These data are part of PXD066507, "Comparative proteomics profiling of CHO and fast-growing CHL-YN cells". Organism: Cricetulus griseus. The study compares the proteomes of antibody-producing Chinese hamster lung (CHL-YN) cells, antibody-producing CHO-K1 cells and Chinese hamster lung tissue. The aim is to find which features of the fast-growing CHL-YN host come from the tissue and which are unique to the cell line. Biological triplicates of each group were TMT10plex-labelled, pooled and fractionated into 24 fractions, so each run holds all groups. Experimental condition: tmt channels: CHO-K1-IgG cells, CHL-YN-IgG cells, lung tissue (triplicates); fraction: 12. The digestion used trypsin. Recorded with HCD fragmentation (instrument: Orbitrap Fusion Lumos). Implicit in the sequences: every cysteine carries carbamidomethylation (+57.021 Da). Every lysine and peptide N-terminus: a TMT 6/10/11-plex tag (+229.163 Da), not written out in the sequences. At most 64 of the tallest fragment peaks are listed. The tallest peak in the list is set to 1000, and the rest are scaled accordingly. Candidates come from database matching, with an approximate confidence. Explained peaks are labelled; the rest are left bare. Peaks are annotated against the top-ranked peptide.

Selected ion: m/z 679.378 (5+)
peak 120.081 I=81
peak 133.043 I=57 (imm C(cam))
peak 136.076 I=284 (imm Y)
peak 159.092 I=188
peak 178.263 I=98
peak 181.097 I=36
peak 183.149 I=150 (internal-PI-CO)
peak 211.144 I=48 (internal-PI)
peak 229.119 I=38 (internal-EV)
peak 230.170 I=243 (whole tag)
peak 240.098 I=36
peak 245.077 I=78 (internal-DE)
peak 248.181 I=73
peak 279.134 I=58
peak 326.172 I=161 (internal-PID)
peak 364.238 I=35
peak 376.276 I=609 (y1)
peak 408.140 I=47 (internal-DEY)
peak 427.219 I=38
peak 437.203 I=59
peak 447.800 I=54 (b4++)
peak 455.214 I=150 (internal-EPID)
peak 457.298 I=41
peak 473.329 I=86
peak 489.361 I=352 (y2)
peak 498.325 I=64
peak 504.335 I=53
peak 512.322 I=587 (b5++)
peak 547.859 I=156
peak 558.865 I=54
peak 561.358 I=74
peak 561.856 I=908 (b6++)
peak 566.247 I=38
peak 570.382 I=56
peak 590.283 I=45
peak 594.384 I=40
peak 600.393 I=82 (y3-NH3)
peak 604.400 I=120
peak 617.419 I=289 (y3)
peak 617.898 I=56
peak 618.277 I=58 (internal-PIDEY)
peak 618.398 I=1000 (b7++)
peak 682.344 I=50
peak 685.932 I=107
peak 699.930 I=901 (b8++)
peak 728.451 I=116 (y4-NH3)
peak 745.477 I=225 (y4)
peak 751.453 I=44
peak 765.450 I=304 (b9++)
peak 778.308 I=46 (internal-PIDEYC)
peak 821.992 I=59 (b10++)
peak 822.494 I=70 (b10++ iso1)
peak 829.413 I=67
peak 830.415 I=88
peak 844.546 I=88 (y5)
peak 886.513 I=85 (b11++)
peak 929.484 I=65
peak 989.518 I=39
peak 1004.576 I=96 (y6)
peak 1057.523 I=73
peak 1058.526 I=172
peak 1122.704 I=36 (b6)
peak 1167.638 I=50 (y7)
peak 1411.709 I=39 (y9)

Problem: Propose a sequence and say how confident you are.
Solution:
#1 KHGLEVIYMIEPIDEYCVQQLK - 99%